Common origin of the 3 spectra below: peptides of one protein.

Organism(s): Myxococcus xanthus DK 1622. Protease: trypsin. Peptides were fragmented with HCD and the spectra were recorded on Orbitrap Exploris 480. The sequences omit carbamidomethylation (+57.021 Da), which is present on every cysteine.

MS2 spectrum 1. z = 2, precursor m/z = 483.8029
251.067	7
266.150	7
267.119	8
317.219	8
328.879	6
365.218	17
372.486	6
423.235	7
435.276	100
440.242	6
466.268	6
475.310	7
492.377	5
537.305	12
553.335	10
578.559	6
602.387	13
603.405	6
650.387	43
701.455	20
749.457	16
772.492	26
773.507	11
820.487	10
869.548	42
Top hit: PPAVTALVAK
Posterior probability: 0.99
Labelled peaks: b3 at 266.150; y3 at 317.219; b4 at 365.218; y9++ at 435.276; b5 at 466.268; b6 at 537.305; int. PAVTAL at 553.335; y6 at 602.387; b7 at 650.387; y7 at 701.455; b8 at 749.457; y8 at 772.492; b9 at 820.487; y9 at 869.548

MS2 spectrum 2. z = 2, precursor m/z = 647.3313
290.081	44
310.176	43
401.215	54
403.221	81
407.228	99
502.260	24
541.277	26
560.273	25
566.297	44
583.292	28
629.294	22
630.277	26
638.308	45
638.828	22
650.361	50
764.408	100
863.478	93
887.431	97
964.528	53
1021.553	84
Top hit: GSQGTVNSRPPPP
Posterior probability: 0.99
Labelled peaks: y3 at 310.176; y4 at 407.228; y10-H2O++ at 502.260; b11++ at 541.277; y11-H2O++ at 566.297; parent-NH3++ at 638.828; y6 at 650.361; y7 at 764.408; y8 at 863.478; b9 at 887.431; y9 at 964.528; y10 at 1021.553

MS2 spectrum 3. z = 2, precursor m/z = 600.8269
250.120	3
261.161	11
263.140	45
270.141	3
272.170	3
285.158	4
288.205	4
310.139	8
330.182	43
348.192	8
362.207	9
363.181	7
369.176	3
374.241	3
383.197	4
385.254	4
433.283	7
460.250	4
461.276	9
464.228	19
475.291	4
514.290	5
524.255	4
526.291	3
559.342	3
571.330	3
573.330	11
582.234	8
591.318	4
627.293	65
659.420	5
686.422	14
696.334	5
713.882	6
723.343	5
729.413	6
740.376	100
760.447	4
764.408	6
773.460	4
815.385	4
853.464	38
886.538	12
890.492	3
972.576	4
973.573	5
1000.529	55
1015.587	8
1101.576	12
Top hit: VTFILYTMGR
Posterior probability: 0.99
Labelled peaks: int. FI at 261.161; b3-H2O at 330.182; b3 at 348.192; int. TFI at 362.207; y3 at 363.181; int. FIL at 374.241; a4 at 433.283; b4 at 461.276; y4 at 464.228; int. TFIL at 475.291; y5 at 627.293; y6-NH3 at 723.343; y6 at 740.376; y7 at 853.464; y8 at 1000.529; y9 at 1101.576

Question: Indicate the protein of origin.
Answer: Serine/threonine protein kinase (MXAN_6570, Q1CY31).

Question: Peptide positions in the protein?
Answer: VTFILYTMGR (143-152), PPAVTALVAK (281-290), GSQGTVNSRPPPP (563-575).

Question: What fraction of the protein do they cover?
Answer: Covered residues: 33/1243 (3%).